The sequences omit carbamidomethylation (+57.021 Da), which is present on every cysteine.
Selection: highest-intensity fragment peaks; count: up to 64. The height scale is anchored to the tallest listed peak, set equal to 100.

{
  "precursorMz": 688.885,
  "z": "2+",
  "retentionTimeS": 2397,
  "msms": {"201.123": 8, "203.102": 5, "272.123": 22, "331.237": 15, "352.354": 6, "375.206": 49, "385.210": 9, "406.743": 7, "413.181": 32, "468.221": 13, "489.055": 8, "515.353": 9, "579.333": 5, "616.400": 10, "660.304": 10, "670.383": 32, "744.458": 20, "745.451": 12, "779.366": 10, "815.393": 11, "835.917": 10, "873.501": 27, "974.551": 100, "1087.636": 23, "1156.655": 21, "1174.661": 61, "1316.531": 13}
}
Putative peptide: TTSLTEQTAILAK (confidence 0.99)
Modified residues: none
Elemental formula: C59H105N15O22
Calculated monoisotopic mass: 1375.7559 Da
Intensity explained: 60%
Bond coverage: 8 of 12
Protein: Glutamine synthetase (GLN1, A0A1D8PSY1)
Protein's organism: Candida albicans
Labelled peaks: 201.12 -> y2-NH3, 203.10 -> b2, 272.12 -> b3-H2O, 331.24 -> y3, 385.21 -> b4-H2O, 515.35 -> y5, 616.40 -> y6, 744.46 -> y7, 873.50 -> y8, 974.55 -> y9, 1087.64 -> y10, 1156.66 -> y11-H2O, 1174.66 -> y11

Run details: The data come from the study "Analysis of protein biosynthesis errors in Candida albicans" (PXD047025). Organism(s): Candida albicans. Sample conditions: strain: T0; genotype: wild type; material: cells; medium: YPD; time: exponential phase (OD 1.0-1.5). Protein cleavage by trypsin. The instrument was Q Exactive.